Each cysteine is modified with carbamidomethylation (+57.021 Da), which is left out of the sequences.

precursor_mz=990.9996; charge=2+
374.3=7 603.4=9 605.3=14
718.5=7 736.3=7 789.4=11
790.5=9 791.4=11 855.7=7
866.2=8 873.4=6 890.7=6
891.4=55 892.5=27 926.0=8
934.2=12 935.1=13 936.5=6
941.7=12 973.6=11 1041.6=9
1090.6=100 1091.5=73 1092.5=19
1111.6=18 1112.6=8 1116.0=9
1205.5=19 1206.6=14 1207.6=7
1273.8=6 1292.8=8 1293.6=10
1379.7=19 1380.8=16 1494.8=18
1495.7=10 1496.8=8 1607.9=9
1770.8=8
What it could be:
1. LPYLDSSDPGFALLESTR: 99%
Chemical formula: C89H137N21O30
Theoretical neutral mass: 1979.9840 Da
Share of listed intensity explained: 69%
Protein: AB hydrolase-1 domain-containing protein (KP509_31G023700, A0A8T2QWJ7)
Protein positions: 276-293
Species: Ceratopteris richardii
Fragment annotation: y(5) (605.3); y(6) (718.5); y(7) (789.4); y(8) (936.5); y(10) (1090.6); y(11) (1205.5); y(11)^2 (603.4); y(12) (1292.8); y(13) (1379.7); y(14) (1494.8); y(15) (1607.9); y(16) (1770.8); b(3) (374.3); b(8) (891.4); b(8)-H2O (873.4); b(8)+i (892.5); y(10)+i (1091.5); y(11)+i (1206.6); y(13)+i (1380.8); y(14)+i (1495.7)

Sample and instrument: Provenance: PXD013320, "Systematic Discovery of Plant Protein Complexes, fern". Sample source (organism): Ceratopteris richardii. Sample conditions: run type: fraction series; material: frond extract; extract: native extract, size exclusion chromatography. Protease used: trypsin. Run on Orbitrap Fusion. Fragment m/z values are accurate only to about 0.5.